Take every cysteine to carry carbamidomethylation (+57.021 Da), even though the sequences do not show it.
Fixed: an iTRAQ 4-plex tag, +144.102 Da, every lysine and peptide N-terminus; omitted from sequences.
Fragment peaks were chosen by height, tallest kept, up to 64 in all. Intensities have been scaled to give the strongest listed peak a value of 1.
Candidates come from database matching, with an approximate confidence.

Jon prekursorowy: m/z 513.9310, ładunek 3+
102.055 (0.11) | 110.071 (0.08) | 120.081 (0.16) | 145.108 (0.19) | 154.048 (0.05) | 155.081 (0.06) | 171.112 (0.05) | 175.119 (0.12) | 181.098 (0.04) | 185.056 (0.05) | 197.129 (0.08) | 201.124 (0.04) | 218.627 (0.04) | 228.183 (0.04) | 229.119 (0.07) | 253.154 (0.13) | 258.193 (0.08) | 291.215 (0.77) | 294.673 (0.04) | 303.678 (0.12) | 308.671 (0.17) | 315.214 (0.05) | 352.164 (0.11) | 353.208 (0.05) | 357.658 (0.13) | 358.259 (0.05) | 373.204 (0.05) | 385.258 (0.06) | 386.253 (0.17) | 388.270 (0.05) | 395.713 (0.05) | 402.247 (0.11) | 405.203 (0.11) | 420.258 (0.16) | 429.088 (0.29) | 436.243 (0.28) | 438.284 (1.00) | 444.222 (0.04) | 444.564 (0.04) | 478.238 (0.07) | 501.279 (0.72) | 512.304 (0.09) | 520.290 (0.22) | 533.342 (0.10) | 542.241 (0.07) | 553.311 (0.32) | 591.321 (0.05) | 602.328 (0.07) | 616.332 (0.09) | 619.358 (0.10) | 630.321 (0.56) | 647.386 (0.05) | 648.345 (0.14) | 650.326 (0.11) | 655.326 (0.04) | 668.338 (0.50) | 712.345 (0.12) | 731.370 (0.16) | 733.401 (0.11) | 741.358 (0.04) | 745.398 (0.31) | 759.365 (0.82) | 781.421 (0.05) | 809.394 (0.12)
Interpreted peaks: [(102.055, "imm E"), (120.081, "imm F"), (145.108, "cleaved tag"), (201.124, "internal-ID-CO"), (229.119, "internal-ID"), (258.193, "b1"), (291.215, "y1"), (315.214, "b2"), (358.259, "a3"), (386.253, "b3"), (438.284, "y2"), (501.279, "b4"), (553.311, "y3"), (602.328, "a5"), (630.321, "b5"), (650.326, "y4-H2O"), (668.338, "y4"), (731.370, "a6"), (741.358, "b6-H2O"), (759.365, "b6"), (781.421, "y5")]
Match: IGADEEIDDFK (prob. 0.99)
Mods: only the fixed ones
Calculated mass: 1538.7708 Da
Mass error: +0.2 ppm
Explained intensity: 59%
Protein match: Peptidyl-prolyl cis-trans isomerase-like 4 (PPIL4, Q8WUA2)
Protein positions: 191-201
Species: Homo sapiens
Observed mass: 1538.771 Da
Residues the ladder does not order: none

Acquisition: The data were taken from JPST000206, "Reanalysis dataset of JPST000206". The sample under study is from Homo sapiens. Peptides were produced with trypsin as the protease. Mass spectrometer: LTQ Orbitrap Velos.